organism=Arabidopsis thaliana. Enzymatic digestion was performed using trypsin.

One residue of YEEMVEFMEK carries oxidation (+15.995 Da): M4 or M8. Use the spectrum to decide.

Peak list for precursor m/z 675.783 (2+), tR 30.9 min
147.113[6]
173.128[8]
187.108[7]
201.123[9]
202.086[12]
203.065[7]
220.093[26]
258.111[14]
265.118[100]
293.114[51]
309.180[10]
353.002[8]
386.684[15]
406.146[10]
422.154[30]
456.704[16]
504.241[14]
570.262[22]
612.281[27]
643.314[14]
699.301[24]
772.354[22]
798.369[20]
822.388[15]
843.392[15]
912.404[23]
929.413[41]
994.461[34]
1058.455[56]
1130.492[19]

Answer: M8 (YEEMVEFM(ox)EK). On the basis of y4 at 570.262, y5 at 699.301 and y6 at 798.369, the site that fits is M8, not M4.

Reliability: 99%
Labelled peaks:
- 147.11: y1
- 265.12: a2
- 293.11: b2
- 422.15: b3
- 570.26: y4
- 699.30: y5
- 798.37: y6
- 929.41: y7
- 994.46: y8-CH4SO
- 1058.46: y8